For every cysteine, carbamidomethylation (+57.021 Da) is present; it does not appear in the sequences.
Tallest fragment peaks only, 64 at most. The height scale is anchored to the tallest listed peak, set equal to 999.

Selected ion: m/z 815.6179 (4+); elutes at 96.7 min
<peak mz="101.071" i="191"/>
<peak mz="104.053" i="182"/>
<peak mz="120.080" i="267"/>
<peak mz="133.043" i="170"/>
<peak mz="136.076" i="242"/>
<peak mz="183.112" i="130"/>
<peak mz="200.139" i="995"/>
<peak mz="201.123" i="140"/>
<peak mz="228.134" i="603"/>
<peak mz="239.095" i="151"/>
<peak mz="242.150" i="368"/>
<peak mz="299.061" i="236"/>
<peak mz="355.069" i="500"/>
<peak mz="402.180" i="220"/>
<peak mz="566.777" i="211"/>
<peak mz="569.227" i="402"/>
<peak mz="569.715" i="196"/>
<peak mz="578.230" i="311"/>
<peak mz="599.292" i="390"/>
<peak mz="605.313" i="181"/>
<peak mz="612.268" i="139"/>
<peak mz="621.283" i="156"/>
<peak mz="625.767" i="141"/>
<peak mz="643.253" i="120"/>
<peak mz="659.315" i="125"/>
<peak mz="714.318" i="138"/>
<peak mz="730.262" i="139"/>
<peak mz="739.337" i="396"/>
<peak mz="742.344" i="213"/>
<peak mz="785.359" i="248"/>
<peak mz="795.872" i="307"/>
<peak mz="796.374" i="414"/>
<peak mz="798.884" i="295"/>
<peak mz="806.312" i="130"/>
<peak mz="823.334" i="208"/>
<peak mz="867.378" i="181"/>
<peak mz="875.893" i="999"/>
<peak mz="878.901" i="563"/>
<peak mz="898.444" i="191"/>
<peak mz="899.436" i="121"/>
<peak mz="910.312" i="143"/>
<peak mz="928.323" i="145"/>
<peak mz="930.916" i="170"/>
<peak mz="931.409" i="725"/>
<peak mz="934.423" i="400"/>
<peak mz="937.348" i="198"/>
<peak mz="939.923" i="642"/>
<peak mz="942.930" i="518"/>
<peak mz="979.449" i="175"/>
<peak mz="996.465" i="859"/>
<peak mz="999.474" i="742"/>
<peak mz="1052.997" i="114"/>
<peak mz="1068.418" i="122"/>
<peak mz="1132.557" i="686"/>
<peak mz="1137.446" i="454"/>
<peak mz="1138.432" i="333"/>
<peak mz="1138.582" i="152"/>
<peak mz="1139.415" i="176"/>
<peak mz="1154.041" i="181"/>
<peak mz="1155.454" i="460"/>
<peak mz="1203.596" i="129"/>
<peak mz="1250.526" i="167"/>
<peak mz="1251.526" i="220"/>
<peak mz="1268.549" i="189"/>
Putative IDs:
1. NLGNTCYMNSILQCLCNAPHLADYFNR (confidence 0.99)
Precursor mass error: -1.3 ppm; Bond coverage: 16 of 26; Organism: Homo sapiens; Measured neutral mass: 3258.442 Da; Stretches of unproven order: N1-L2, G3-Y7, M8-N9, P19-H20, Y24-R27
Fragment assignments:
<peak mz="101.071" i="191"/> (imm(Q))
<peak mz="104.053" i="182"/> (imm(M))
<peak mz="120.080" i="267"/> (imm(F))
<peak mz="133.043" i="170"/> (imm(C(cam)))
<peak mz="136.076" i="242"/> (imm(Y))
<peak mz="183.112" i="130"/> (int SI-H2O)
<peak mz="200.139" i="995"/> (a2)
<peak mz="201.123" i="140"/> (int SI)
<peak mz="228.134" i="603"/> (b2)
<peak mz="239.095" i="151"/> (unassigned)
<peak mz="242.150" i="368"/> (int LQ)
<peak mz="299.061" i="236"/> (unassigned)
<peak mz="355.069" i="500"/> (unassigned)
<peak mz="402.180" i="220"/> (int LQC)
<peak mz="566.777" i="211"/> (y9²⁺)
<peak mz="569.227" i="402"/> (unassigned)
<peak mz="569.715" i="196"/> (unassigned)
<peak mz="578.230" i="311"/> (unassigned)
<peak mz="599.292" i="390"/> (y4)
<peak mz="605.313" i="181"/> (unassigned)
<peak mz="612.268" i="139"/> (unassigned)
<peak mz="621.283" i="156"/> (unassigned)
<peak mz="625.767" i="141"/> (unassigned)
<peak mz="643.253" i="120"/> (b6-NH3)
<peak mz="659.315" i="125"/> (y11²⁺)
<peak mz="714.318" i="138"/> (y5)
<peak mz="730.262" i="139"/> (unassigned)
<peak mz="739.337" i="396"/> (y12²⁺)
<peak mz="742.344" i="213"/> (unassigned)
<peak mz="785.359" i="248"/> (y6)
<peak mz="795.872" i="307"/> (y13²⁺)
<peak mz="796.374" i="414"/> (y13²⁺ isotope)
<peak mz="798.884" i="295"/> (unassigned)
<peak mz="806.312" i="130"/> (b7-NH3)
<peak mz="823.334" i="208"/> (b7)
<peak mz="867.378" i="181"/> (y14-NH3²⁺)
<peak mz="875.893" i="999"/> (y14²⁺)
<peak mz="878.901" i="563"/> (unassigned)
<peak mz="898.444" i="191"/> (y7)
<peak mz="899.436" i="121"/> (unassigned)
<peak mz="910.312" i="143"/> (unassigned)
<peak mz="928.323" i="145"/> (unassigned)
<peak mz="930.916" i="170"/> (y15-H2O²⁺)
<peak mz="931.409" i="725"/> (y15-NH3²⁺)
<peak mz="934.423" i="400"/> (unassigned)
<peak mz="937.348" i="198"/> (b8-NH3)
<peak mz="939.923" i="642"/> (y15²⁺)
<peak mz="942.930" i="518"/> (unassigned)
<peak mz="979.449" i="175"/> (unassigned)
<peak mz="996.465" i="859"/> (y16²⁺)
<peak mz="999.474" i="742"/> (unassigned)
<peak mz="1052.997" i="114"/> (y17²⁺)
<peak mz="1068.418" i="122"/> (b9)
<peak mz="1132.557" i="686"/> (y9)
<peak mz="1137.446" i="454"/> (b10-H2O)
<peak mz="1138.432" i="333"/> (b10-NH3)
<peak mz="1138.582" i="152"/> (unassigned)
<peak mz="1139.415" i="176"/> (unassigned)
<peak mz="1154.041" i="181"/> (unassigned)
<peak mz="1155.454" i="460"/> (b10)
<peak mz="1203.596" i="129"/> (y10)
<peak mz="1250.526" i="167"/> (b11-H2O)
<peak mz="1251.526" i="220"/> (b11-NH3)
<peak mz="1268.549" i="189"/> (b11)

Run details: The sample under study is from Homo sapiens. Conditions of this sample: strain: Jurkat; extract: K-GG peptide immunoprecipitation; method: SILAC triple labelling (light/medium/heavy), basic reversed-phase fractionation; fraction: basic reversed-phase fraction 3. The proteins had been digested by trypsin. The method of fragmentation was HCD.